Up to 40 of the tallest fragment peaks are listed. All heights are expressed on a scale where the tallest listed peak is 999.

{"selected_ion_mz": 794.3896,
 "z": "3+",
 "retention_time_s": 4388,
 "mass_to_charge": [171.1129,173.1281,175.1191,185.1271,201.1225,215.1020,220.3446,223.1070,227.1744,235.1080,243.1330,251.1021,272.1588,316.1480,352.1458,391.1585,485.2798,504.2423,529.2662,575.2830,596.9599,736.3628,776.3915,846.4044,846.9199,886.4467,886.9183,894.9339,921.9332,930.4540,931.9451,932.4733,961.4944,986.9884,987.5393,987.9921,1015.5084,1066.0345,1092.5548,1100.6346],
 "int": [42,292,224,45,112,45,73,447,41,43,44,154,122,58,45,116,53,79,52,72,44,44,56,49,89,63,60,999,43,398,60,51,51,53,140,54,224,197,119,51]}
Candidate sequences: {"SYTGLAPGYTYQFPEFRVER": 0.90}
Modifications: none | Elemental formula: C111H157N27O32 | Matched intensity: 67% | Species: Homo sapiens | Neutral mass: 2380.147 Da
Fragment matches: 175.1191 [y1] | 736.3628 [y11^2] | 846.4044 [y13^2] | 894.9339 [y14^2] | 930.4540 [y15^2] | 986.9884 [y16^2] | 1015.5084 [y17^2] | 1066.0345 [y18^2] | 251.1021 [b2] | 352.1458 [b3] | 921.9332 [y15-17^2] | 391.1585 [b4-18] | 504.2423 [b5-18] | 575.2830 [b6-18] | 223.1070 [a2] | 171.1129 [int GL] | 185.1271 [int LA] | 272.1588 [int TGL]

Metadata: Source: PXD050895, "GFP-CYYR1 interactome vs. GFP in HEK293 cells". organism=Homo sapiens. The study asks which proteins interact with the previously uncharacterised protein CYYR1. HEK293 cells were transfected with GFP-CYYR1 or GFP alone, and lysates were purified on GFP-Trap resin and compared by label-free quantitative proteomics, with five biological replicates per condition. Conditions of this sample: strain: HEK293; material: cell lysate; extract: GFP-Trap affinity pull-down. The peptides come from proteins digested with trypsin. The instrument was Q Exactive HF-X, and the fragmentation method was HCD.